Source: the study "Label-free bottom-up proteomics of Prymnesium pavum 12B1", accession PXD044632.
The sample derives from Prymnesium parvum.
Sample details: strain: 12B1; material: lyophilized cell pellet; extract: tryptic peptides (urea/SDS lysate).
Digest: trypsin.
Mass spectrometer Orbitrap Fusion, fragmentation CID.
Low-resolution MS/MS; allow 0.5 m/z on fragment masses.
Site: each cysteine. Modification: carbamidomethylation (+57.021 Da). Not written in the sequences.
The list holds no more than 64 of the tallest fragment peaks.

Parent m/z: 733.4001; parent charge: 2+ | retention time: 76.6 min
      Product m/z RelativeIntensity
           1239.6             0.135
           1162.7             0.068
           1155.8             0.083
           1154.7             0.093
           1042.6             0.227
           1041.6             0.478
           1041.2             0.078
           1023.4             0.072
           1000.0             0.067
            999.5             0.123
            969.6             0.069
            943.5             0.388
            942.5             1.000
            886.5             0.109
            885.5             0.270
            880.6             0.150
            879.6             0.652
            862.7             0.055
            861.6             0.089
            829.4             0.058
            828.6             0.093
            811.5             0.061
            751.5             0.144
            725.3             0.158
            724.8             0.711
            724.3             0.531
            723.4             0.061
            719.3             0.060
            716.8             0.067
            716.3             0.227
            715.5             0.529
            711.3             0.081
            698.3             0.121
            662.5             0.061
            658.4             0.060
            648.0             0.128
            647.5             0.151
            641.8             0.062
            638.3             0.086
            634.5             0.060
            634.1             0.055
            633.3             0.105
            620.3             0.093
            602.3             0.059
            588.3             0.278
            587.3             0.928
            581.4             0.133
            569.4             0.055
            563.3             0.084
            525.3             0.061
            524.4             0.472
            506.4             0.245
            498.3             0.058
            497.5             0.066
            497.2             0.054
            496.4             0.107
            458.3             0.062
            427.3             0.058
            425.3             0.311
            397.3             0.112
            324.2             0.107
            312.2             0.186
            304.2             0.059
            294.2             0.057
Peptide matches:
  TPLLVGGLQPGEER (99%)
PTMs: none; Calculated monoisotopic mass: 1464.7936 Da; Error: -5.5 ppm; Intensity explained: 76%; Cleavages seen: 8 of 13; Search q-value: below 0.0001; Organism: Prymnesium parvum; Residues the ladder does not order: T1-L3, P10-E12, E13-R14
Peak identities: b3-H2O 294.2; y2 304.2; b3 312.2; a4 397.3; b4 425.3; a5 496.4; b5-H2O 506.4; b5 524.4; b5+i 525.3; b6-H2O 563.3; b6 581.4; y5 587.3; y5+i 588.3; b7 638.3; y6-NH3 698.3; y6 715.5; y6+i 716.3; precursor-H2O(2+) 724.8; b8 751.5; y7-NH3 811.5; y7 828.6; y7+i 829.4; b9-H2O 861.6; b9-H2O+i 862.7; b9 879.6; b9+i 880.6; y8 885.5; y8+i 886.5; y9 942.5; y9+i 943.5; y10 1041.6; y10+i 1042.6; y11 1154.7; y11+i 1155.8; b12 1162.7